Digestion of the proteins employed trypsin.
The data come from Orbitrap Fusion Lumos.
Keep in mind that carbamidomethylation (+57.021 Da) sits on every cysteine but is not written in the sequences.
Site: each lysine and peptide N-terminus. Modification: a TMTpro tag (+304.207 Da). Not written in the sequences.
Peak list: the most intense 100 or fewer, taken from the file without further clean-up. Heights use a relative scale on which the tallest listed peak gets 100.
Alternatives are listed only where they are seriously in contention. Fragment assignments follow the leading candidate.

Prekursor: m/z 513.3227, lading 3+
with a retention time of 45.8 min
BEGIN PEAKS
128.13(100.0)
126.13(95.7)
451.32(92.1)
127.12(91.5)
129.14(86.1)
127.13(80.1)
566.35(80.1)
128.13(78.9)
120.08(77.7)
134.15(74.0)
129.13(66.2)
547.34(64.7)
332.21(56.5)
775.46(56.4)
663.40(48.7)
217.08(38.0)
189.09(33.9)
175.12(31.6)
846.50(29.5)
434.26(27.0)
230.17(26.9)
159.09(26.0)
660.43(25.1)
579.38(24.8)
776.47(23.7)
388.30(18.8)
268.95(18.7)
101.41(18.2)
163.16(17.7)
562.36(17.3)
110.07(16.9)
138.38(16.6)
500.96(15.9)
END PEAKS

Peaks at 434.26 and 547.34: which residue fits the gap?
Delta = 113.08; match: leucine or isoleucine (L/I) (residue mass 113.08).

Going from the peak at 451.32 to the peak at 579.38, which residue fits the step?
gap=128.06; residue=glutamine (Q); residue mass=128.06

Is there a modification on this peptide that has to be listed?
No, there is none to report.

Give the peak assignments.
ion	m/z
reporter ion	126.13
reporter ion	127.12
reporter ion	127.13
reporter ion	128.13
reporter ion	128.13
reporter ion	129.13
reporter ion	129.14
reporter ion	134.15
b1	434.26
y1	451.32
b2	547.34
y2-NH3	562.36
y2	579.38
b3	660.43
b4	775.46

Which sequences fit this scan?
EILDALQK (99%)